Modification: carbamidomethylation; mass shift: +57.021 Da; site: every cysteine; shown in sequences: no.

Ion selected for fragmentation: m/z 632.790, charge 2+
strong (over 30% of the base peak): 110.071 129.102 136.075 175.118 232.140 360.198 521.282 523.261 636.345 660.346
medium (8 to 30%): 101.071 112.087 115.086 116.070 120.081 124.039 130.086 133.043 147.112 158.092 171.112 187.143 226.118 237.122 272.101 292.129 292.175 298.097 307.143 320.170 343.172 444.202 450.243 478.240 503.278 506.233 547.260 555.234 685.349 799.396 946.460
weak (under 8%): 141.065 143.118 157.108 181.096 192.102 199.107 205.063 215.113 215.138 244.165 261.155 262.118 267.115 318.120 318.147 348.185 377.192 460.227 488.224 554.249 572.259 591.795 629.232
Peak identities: 147.112 -> y1+ +K, 307.143 -> y2+ +C, 444.202 -> y3+ +H, 572.259 -> y4+ +Q, 685.349 -> y5+ +I, 343.172 -> y5++, 171.112 -> b2+ +LG, 318.147 -> b3+ +M[Oxidation], 129.102 -> y1-H2O+, 130.086 -> y1-NH3+, 554.249 -> y4-H2O+, 555.234 -> y4-NH3+, 143.118 -> a2+, 101.071 -> imm(Q), 110.071 -> imm(H), 120.081 -> imm(F), 133.043 -> imm(C(cam))
What it could be:
1. LGM[Oxidation]FN[Deamidated]IQHCK - weak
2. LGM[Oxidation]FNIQHCK via the M+1 peak - very weak
The 1 Da shift has two readings: isotope or deamidation.

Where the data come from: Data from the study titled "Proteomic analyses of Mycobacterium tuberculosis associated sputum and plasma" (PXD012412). Species in the dataset: Mycobacterium tuberculosis and Homo sapiens. Experimental condition: extract: FASP tryptic digest. The digestion used trypsin. Instrument: Q Exactive (fragmentation by HCD).